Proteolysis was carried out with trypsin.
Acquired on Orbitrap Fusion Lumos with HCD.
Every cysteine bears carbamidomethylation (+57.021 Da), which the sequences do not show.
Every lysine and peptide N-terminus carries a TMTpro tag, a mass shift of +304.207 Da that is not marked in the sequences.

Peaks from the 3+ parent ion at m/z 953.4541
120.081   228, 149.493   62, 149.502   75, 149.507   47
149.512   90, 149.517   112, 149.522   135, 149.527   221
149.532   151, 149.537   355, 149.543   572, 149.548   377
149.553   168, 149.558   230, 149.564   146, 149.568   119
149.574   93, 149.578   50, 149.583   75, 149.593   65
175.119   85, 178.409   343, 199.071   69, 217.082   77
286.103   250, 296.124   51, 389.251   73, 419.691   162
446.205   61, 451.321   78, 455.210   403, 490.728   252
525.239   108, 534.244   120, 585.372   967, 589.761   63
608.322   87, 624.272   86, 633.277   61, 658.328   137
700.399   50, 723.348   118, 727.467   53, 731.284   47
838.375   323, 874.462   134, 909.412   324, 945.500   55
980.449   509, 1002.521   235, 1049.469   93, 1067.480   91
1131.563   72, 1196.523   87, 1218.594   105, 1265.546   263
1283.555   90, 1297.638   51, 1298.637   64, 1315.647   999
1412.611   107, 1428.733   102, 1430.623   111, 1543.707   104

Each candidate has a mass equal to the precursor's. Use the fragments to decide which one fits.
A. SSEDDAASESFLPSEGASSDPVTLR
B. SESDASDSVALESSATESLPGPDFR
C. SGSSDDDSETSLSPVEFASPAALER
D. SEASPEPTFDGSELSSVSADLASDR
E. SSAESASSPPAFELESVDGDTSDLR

SSEDDAASESFLPSEGASSDPVTLR, option A. The matched b and y ions number 22 for A, 3 for B, 1 for C, 2 for D and 1 for E.

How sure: very strong
Fragment annotation: [(175.119, "y1 +R"), (389.251, "y3 +TL"), (585.372, "y5 +PV"), (700.399, "y6 +D"), (874.462, "y8 +SS"), (945.500, "y9 +A"), (1002.521, "y10 +G"), (1131.563, "y11 +E"), (1218.594, "y12 +S"), (1315.647, "y13 +P"), (658.328, "y13²⁺"), (1428.733, "y14 +L"), (608.322, "b3 +SSE"), (723.348, "b4 +D"), (838.375, "b5 +D"), (909.412, "b6 +A"), (980.449, "b7 +A"), (1067.480, "b8 +S"), (1196.523, "b9 +E"), (1283.555, "b10 +S"), (1430.623, "b11 +F"), (1543.707, "b12 +L"), (1297.638, "y13-H2O"), (1049.469, "b8-H2O"), (1265.546, "b10-H2O"), (1412.611, "b11-H2O"), (199.071, "internal SE-H2O"), (217.082, "internal SE"), (120.081, "F immonium"), (1298.637, "y13-H2O 13C")]